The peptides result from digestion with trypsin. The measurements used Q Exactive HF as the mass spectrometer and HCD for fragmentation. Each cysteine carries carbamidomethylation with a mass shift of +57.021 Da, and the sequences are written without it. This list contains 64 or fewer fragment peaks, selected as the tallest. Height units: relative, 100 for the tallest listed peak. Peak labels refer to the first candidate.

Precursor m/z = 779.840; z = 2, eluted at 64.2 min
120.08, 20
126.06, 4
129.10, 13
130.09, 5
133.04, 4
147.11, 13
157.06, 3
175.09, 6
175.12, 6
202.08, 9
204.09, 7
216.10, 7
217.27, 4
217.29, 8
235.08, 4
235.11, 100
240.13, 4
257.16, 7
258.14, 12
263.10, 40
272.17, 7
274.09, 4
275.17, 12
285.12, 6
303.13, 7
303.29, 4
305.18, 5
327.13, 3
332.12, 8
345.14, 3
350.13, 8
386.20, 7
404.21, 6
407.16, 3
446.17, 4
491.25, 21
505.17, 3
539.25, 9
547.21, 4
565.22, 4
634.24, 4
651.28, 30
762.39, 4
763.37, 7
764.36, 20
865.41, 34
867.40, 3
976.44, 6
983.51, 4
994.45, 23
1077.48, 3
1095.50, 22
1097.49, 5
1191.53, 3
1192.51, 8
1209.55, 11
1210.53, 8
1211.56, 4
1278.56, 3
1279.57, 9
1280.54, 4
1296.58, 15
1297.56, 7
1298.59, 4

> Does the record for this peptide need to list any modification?
No, there is none to report.

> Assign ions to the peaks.
147.11 y1 +K, 275.17 y2 +Q, 404.21 y3 +E, 491.25 y4 +S, 651.28 y5 +C, 764.36 y6 +L, 865.41 y7 +T, 994.45 y8 +E, 1095.50 y9 +T, 1209.55 y10 +N, 1296.58 y11 +S, 263.10 b2 +DF, 350.13 b3 +S, 565.22 b5 +NT, 129.10 y1-H2O, 130.09 y1-NH3, 257.16 y2-H2O, 258.14 y2-NH3, 386.20 y3-H2O, 976.44 y8-H2O, 1077.48 y9-H2O, 539.25 y9-H2O++, 1191.53 y10-H2O, 1192.51 y10-NH3, 1278.56 y11-H2O, 332.12 b3-H2O, 446.17 b4-H2O, 547.21 b5-H2O, 235.11 a2, 202.08 internal SN, 216.10 internal NT, 285.12 internal SNT-H2O, 303.13 internal SNT, 327.13 internal NTE-H2O, 345.14 internal NTE, 505.17 internal CSEQ, 120.08 imm. F, 133.04 imm. C(cam)

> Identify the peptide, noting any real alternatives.
DFSNTETLCSEQK
How sure: secure

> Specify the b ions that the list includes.
b2, b3 and b5.

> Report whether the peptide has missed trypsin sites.
Missed sites: 0.